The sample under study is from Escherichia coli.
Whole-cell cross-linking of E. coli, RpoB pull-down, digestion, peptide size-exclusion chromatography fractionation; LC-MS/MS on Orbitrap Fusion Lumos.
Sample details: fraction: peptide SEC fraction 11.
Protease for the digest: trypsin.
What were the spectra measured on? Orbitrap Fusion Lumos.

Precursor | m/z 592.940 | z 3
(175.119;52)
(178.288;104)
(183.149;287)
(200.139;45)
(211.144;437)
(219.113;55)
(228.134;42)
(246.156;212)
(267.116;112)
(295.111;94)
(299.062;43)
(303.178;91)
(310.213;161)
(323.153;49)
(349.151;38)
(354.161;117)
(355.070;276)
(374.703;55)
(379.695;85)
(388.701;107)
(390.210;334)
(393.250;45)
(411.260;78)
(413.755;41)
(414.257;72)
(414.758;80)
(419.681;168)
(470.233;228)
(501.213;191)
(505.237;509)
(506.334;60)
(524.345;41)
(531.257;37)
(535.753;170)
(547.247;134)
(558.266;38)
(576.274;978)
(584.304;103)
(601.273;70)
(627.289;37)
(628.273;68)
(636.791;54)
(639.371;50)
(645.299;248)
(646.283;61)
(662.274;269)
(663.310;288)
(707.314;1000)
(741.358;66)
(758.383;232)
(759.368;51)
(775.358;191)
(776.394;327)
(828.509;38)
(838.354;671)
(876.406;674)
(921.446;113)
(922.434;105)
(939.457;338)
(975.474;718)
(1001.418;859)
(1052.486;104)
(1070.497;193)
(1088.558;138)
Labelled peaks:
707.31  y7
576.27  b5
1001.42  y9
838.35  y8
505.24  y5
939.46  b8
390.21  y4
776.39  b7
663.31  b6
645.30  b6-H2O
758.38  b7-H2O
246.16  y2
1070.50  b9
501.21  y9^2
419.68  y8^2
354.16  y7^2
921.45  b8-H2O
267.12  internal YM-CO
922.43  b8-NH3
1052.49  b9-H2O
295.11  internal YM
303.18  y3
601.27  y11^2
646.28  b6-NH3
175.12  y1
759.37  b7-NH3
200.14  a2
228.13  b2
349.15  internal SFN
558.27  b5-H2O
Peptide: QVSFNSIYMMADSGAR - 99%
Molecular formula: C75H117N21O25S2 | Explained intensity: 60% | Bond coverage: 11 of 15 | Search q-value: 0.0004 | From protein: DNA-directed RNA polymerase subunit beta' (rpoC, P0A8T8) | Protein positions: 716-731 | Organism: Escherichia coli | Measured neutral mass: 1775.798 Da | Order taken from the database: Q1-V2, S3-N5, M10-A11